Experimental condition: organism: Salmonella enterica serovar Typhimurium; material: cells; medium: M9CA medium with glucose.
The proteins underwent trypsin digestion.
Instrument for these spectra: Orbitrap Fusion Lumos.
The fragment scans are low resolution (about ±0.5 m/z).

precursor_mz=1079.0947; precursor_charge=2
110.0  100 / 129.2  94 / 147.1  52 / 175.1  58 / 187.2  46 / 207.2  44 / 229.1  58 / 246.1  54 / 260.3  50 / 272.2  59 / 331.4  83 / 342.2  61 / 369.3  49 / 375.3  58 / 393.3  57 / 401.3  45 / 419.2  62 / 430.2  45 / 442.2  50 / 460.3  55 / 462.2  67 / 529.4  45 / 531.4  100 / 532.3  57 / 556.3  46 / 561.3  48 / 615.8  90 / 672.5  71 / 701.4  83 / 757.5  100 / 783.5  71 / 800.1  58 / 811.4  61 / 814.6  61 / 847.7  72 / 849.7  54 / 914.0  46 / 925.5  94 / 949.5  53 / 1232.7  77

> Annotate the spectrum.
147.1: y1 +K
260.3: y2 +L
331.4: y3 +A
460.3: y4 +E
531.4: y5 +A
701.4: y7 +GI
814.6: y8 +I
1232.7: y12
847.7: y16^2+
246.1: b3 +SAS
393.3: b4 +F
561.3: b6 +AP
811.4: b8 +LH
925.5: b9 +N
129.2: y1-H2O
375.3: b4-H2O
110.0: imm. H

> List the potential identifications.
SASFAPLHNPAHLIGIAEALK
Assignment confidence: almost certain, 99%

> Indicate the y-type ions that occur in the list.
y1, y2, y3, y4, y5, y7, y8, y12 and y16.

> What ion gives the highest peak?
You are looking at y5 at m/z 531.4, which corresponds to the last 5 residues (AEALK), charge 1+.

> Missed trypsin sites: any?
None.

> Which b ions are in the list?
b3, b4, b6, b8 and b9.